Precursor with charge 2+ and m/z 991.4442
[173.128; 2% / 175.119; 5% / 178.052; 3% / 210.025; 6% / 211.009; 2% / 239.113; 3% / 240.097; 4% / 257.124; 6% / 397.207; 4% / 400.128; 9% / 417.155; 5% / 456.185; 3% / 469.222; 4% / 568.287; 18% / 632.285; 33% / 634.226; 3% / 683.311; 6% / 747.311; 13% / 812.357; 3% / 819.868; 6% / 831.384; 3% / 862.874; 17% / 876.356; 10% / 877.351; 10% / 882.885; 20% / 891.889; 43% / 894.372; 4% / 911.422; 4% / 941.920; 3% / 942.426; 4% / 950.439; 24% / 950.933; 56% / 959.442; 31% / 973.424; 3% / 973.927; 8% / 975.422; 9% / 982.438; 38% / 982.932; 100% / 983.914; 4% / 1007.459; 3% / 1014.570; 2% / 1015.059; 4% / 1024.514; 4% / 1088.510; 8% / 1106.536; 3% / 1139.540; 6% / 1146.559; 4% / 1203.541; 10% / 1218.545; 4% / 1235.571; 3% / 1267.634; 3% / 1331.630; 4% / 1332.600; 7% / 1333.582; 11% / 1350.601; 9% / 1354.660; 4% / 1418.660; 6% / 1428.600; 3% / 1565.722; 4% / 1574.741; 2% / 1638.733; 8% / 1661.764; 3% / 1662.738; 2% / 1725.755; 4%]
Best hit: QQC[Carbamidomethyl]FSKDIVEN[Deamidated]YFM[Oxidation]R 0.99
Modified residues: carbamidomethylation on C3, deamidation on N11 and oxidation on M14; Calculated mass: 1980.8710 Da; Mass error: +1.4 ppm; Taxon: Homo sapiens; Precursor neutral mass: 1980.874 Da; Order not fixed by the main ion series: F13-M14
Matched peaks:
175.119 y1
469.222 y3
632.285 y4
747.311 y5
876.356 y6
975.422 y7
1088.510 y8
1203.541 y9
1331.630 y10
1418.660 y11
1565.722 y12
1725.755 y13
257.124 b2
417.155 b3
894.372 b7
1007.459 b8
1106.536 b9
1235.571 b10
1350.601 b11
568.287 y4-CH4SO
683.311 y5-CH4SO
812.357 y6-CH4SO
911.422 y7-CH4SO
1024.514 y8-CH4SO
1139.540 y9-CH4SO
1267.634 y10-CH4SO
1354.660 y11-CH4SO
1661.764 y13-CH4SO
239.113 b2-H2O
240.097 b2-NH3
400.128 b3-NH3
634.226 b5-NH3
877.351 b7-NH3
1218.545 b10-NH3
1333.582 b11-NH3
959.442 precursor-CH4SO++
982.438 precursor-H2O++
982.932 precursor-NH3++

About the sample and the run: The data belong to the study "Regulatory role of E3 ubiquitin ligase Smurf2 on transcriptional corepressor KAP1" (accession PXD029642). Source organism: Homo sapiens. Sample conditions: strain: HEK293T; material: cells; genotype: FLAG-KAP1 overexpression. The digestion used trypsin. Fragmentation was carried out by HCD, with Q Exactive as the instrument.